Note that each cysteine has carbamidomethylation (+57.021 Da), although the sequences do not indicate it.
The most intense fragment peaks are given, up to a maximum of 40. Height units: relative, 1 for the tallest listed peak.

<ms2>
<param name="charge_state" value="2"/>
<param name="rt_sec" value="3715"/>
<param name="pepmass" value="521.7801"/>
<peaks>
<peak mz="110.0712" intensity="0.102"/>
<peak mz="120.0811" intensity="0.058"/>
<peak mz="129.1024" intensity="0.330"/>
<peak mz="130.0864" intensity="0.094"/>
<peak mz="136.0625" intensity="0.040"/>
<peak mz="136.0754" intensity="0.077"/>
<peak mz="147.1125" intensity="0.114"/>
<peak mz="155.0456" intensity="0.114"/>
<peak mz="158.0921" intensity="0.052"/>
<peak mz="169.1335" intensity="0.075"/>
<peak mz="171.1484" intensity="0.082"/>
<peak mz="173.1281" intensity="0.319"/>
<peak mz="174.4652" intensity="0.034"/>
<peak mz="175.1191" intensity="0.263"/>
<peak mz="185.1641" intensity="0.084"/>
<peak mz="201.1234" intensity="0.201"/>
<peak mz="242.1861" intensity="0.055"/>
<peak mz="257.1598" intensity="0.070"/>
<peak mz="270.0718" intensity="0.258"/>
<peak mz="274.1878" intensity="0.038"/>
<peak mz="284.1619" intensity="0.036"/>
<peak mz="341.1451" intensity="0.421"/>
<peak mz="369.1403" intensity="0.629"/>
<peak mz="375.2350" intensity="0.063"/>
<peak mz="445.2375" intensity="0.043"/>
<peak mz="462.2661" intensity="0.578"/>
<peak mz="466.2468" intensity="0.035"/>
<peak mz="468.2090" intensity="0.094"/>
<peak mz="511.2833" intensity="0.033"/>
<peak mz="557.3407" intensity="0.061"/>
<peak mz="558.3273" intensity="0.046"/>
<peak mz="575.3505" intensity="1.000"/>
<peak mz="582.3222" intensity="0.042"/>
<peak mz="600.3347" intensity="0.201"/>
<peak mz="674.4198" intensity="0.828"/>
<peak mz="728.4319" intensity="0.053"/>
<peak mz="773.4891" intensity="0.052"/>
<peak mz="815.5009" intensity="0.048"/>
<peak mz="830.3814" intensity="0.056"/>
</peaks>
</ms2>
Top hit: GN[Ammonia-loss]DVVISTVR
How sure: likely
Annotated peaks:
* 575.3505 = y5
* 674.4198 = y6
* 369.1403 = b4
* 462.2661 = y4
* 341.1451 = a4
* 173.1281 = int IS-28
* 175.1191 = y1
* 270.0718 = b3
* 201.1234 = int IS
* 155.0456 = b2
* 468.2090 = b5
* 257.1598 = y2-17
* 375.2350 = y3
* 557.3407 = y5-18
* 773.4891 = y7
* 158.0921 = y1-17
* 558.3273 = y5-17
* 445.2375 = y4-17
* 274.1878 = y2

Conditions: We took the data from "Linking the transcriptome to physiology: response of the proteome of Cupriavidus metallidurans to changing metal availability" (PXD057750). Sample source (organism): Cupriavidus metallidurans CH34. The protease used was trypsin. Note that the data were acquired on Orbitrap Exploris 480 with HCD fragmentation.